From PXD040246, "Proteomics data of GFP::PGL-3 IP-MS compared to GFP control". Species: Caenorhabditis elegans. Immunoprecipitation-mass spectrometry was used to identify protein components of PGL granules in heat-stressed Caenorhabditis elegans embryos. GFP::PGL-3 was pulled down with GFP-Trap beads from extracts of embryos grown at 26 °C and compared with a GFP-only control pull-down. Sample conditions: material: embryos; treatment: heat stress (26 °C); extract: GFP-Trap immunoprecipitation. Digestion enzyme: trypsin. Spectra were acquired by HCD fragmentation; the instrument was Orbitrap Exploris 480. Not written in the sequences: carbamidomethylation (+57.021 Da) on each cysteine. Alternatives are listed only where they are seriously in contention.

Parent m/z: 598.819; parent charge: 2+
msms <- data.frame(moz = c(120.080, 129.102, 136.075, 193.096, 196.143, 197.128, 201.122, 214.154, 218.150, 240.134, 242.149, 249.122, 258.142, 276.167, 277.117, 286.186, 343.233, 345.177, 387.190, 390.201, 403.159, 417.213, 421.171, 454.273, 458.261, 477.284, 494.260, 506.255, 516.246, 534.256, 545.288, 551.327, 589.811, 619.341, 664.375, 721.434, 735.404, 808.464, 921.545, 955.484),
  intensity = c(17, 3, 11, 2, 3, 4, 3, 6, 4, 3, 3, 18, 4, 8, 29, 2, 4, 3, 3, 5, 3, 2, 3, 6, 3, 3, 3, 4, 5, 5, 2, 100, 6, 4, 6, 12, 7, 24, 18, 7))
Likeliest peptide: QLGYAGIFEAK (confidence 99%)
Modifications: none | Chemical formula: C56H85N13O16 | Theoretical neutral mass: 1195.6237 Da | From protein: poly(A)-specific ribonuclease (ccr-4, B3GWC3) | Species: Caenorhabditis elegans | Measured neutral mass: 1195.623 Da
Peak annotations:
- 120.080: immonium F
- 129.102: y1-H2O
- 136.075: immonium Y
- 201.122: y2-NH3
- 214.154: a2
- 218.150: y2
- 242.149: b2
- 390.201: internal IFE
- 494.260: y4
- 516.246: b5-NH3
- 589.811: precursor-H2O++
- 735.404: y7
- 955.484: y9